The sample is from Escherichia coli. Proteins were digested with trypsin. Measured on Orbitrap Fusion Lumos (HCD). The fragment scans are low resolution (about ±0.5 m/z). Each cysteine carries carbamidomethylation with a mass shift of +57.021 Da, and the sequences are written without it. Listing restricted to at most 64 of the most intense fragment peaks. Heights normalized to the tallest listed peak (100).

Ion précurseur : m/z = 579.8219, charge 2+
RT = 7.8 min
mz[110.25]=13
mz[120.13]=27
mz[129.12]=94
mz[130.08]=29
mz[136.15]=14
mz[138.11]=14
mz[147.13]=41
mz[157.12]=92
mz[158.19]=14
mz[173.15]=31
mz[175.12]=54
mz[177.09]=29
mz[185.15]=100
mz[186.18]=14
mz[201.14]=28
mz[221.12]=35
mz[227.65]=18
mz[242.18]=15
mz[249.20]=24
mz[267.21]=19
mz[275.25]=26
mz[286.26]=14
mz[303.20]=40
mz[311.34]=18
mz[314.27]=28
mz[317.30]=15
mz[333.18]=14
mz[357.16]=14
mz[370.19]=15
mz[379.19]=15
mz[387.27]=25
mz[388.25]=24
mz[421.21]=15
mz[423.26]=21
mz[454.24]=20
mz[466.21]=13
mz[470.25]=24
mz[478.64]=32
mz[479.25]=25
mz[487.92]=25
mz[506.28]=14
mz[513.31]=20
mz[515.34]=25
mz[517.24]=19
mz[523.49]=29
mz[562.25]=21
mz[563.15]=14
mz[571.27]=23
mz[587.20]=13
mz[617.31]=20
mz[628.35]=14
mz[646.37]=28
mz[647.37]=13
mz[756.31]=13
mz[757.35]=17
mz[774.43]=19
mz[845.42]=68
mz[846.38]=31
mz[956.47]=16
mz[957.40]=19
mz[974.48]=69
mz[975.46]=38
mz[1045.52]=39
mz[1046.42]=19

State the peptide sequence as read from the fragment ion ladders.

Neutral mass 1157.629 Da (precursor m/z 579.8219, 2+).

y series, reading in from the C-terminus, initial value water plus a proton (19.018):
y1 147.13: +128.11 = K/Q
y2 275.25: +128.12 = K/Q
y3 388.25: +113.00 = L/I
y4 517.24: +128.99 = E
y5 646.37: +129.13 = E
y6 774.43: +128.06 = K/Q
y7 845.42: +70.99 = A
y8 974.48: +129.06 = E
y9 1045.52: +71.04 = A
The gap from the last y ion to the whole peptide (MH+) is 113.12, which corresponds to L/I

Here is the b series, read from the N-terminus and starting from a proton (1.007):
b2 185.15: +184.14 = a gap that could be A + L/I, or P + S
b3 314.27: +129.12 = E
b5 513.31: +199.04 = a gap that could be A + K/Q

The match is the peptide LAEAQEELKK. Its calculated mass is 1157.629 Da. The mass differences alone cannot distinguish L from I or K from Q.

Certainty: 99%
Assigned peaks: 185.15 -> b2, 129.12 -> y1-H2O, 157.12 -> a2, 974.48 -> y8, 845.42 -> y7, 147.13 -> y1, 1045.52 -> y9, 975.46 -> y8 iso1, 846.38 -> y7 iso1, 523.49 -> y9 2+, 314.27 -> b3, 646.37 -> y5, 275.25 -> y2, 487.92 -> y8 2+, 388.25 -> y3, 423.26 -> y7 2+, 513.31 -> b5, 774.43 -> y6, 1046.42 -> y9 iso1, 517.24 -> y4, 956.47 -> y8-H2O, 370.19 -> y3-H2O, 357.16 -> a4, 628.35 -> y5-H2O, 286.26 -> a3, 647.37 -> y5 iso1